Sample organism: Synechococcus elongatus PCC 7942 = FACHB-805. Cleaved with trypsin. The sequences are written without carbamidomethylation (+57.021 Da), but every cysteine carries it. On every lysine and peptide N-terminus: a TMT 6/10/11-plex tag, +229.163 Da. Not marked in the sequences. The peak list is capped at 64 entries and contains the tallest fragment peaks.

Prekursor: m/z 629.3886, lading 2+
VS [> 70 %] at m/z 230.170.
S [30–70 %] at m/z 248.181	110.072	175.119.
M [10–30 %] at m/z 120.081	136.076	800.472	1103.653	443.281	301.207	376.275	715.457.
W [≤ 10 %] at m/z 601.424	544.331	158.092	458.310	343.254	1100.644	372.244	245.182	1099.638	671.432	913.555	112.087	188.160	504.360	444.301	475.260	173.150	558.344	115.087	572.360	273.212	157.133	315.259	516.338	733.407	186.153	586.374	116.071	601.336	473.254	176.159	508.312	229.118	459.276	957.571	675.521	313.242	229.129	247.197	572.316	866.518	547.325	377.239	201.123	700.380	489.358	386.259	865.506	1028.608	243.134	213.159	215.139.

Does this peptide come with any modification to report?
The answer is no.

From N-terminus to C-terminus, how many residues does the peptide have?
Peptide length = 10 residues.

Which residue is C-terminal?
Arginine, i.e. R.

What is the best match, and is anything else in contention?
AASIVEIVAR (confident, 99%)

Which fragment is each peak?
intact tag 230.170
y1 175.119
b6 800.472
b1 301.207
y1-NH3 158.092
y4 458.310
b2 372.244
b5 671.432
b7 913.555
Imm-R-NH3 112.087
b4 572.360
a1 273.212
b3 459.276
y9 957.571
y2-NH3 229.129

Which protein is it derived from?
Prohead serine protease domain-containing protein (Synpcc7942_0734, Q31QA3), residues 218 to 227.

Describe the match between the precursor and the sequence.
Theory gives m/z 629.3900; the error is then -2.3 ppm.

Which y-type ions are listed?
y1, y4 and y9.